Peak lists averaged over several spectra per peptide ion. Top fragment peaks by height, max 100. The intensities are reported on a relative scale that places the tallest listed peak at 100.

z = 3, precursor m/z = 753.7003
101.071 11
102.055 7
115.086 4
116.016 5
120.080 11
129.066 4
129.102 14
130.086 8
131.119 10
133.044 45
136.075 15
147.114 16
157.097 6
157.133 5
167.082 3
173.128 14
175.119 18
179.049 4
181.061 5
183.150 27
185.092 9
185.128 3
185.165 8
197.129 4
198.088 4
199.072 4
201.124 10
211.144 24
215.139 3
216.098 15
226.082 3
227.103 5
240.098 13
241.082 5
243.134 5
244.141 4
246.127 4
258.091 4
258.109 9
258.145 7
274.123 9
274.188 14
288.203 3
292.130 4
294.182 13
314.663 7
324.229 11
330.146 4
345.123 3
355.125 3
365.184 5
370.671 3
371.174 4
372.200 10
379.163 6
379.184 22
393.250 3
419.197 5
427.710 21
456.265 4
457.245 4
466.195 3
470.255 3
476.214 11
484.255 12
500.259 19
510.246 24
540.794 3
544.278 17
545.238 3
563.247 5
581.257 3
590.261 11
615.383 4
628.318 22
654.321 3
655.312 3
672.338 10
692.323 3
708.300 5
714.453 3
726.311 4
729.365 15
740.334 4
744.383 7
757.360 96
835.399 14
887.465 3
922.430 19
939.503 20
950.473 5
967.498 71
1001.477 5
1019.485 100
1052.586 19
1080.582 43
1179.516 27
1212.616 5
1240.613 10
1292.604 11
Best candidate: RSQQQEPLLC[+57.0215]PSYQSYFK
Probability: 0.99
Modifications: carbamidomethylation on C10 | Molecular formula: C100H151N27O31S | Matched intensity: 84% | Order not shown by the fragments: R1-S2
Fragment assignments: imm. Q 101.071 | imm. E 102.055 | imm. F 120.080 | y1-H2O+ 129.102 | y1-NH3+ 130.086 | imm. C(cam) 133.044 | imm. Y 136.075 | y1+ 147.114 | PS-CO internal 157.097 | PS-H2O internal 167.082 | PL-CO internal 183.150 | PS internal 185.092 | SQ-H2O internal 198.088 | PL internal 211.144 | SQ internal 216.098 | EP internal 227.103 | QE-H2O internal 240.098 | b2+ 244.141 | LC[+57.0215]-CO internal 246.127 | C[+57.0215]P internal 258.091 | QE internal 258.109 | LC[+57.0215] internal 274.123 | YQ internal 292.130 | y2+ 294.182 | b5++ 314.663 | PLL internal 324.229 | C[+57.0215]PS internal 345.123 | b6-NH3++ 370.671 | LC[+57.0215]P internal 371.174 | b3+ 372.200 | SYQ internal 379.163 | b6++ 379.184 | b7-NH3++ 419.197 | b7++ 427.710 | y3+ 457.245 | SYQS internal 466.195 | PSYQ internal 476.214 | b8++ 484.255 | b4+ 500.259 | y8++ 510.246 | b9++ 540.794 | y4+ 544.278 | PSYQS internal 563.247 | y9-H2O++ 581.257 | y9++ 590.261 | b5+ 628.318 | y5-H2O+ 654.321 | y5-NH3+ 655.312 | y5+ 672.338 | PSYQSY internal 726.311 | a6+ 729.365 | b6-NH3+ 740.334 | b6+ 757.360 | y6+ 835.399 | y7+ 922.430 | a8+ 939.503 | b8-NH3+ 950.473 | b8+ 967.498 | y8-H2O+ 1001.477 | y8+ 1019.485 | a9+ 1052.586 | b9+ 1080.582 | y9+ 1179.516 | a10+ 1212.616 | b10+ 1240.613 | y10+ 1292.604

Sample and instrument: Sample origin: Homo sapiens. Precursors were fragmented using HCD.